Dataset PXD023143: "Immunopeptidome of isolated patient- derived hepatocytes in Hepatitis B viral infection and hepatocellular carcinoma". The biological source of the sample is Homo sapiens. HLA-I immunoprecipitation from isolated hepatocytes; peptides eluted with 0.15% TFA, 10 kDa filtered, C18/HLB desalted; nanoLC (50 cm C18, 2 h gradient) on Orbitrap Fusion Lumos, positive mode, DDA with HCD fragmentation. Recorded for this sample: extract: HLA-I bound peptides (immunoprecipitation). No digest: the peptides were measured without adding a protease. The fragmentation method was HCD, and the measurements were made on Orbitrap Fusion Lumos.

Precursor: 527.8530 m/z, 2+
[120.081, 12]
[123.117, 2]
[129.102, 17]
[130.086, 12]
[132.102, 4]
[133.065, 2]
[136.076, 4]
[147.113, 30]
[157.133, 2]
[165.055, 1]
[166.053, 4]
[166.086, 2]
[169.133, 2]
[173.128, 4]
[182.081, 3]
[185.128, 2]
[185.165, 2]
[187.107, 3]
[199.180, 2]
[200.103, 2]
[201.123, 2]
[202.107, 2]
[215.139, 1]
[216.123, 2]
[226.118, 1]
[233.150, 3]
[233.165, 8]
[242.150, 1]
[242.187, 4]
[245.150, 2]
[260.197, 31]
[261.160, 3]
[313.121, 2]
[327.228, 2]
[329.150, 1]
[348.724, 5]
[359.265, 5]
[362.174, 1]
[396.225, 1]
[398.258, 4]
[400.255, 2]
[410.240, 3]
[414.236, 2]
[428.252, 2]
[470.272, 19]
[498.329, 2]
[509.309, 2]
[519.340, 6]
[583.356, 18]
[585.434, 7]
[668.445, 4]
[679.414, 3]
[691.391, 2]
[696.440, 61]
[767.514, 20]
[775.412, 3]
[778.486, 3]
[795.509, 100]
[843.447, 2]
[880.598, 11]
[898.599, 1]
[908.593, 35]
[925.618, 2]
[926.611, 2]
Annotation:
m/z 147.11: y1 +K
m/z 260.20: y2 +I
m/z 359.27: y3 +V
m/z 585.43: y5 +LL
m/z 898.60: y8 +VVD
m/z 470.27: b4
m/z 583.36: b5 +L
m/z 696.44: b6 +L
m/z 348.72: b6(2+)
m/z 795.51: b7 +V
m/z 398.26: b7(2+)
m/z 908.59: b8 +I
m/z 129.10: y1-H2O
m/z 130.09: y1-NH3
m/z 242.19: y2-H2O
m/z 679.41: b6-NH3
m/z 778.49: b7-NH3
m/z 668.45: a6
m/z 767.51: a7
m/z 880.60: a8
m/z 519.34: precursor-NH3(2+)
Top candidate: RVVDLLVIK (confidence 0.99)
PTMs: none
Molecular formula: C49H91N13O12
Bond coverage: 6 of 8
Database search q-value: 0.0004
Order taken from the database: V2-D4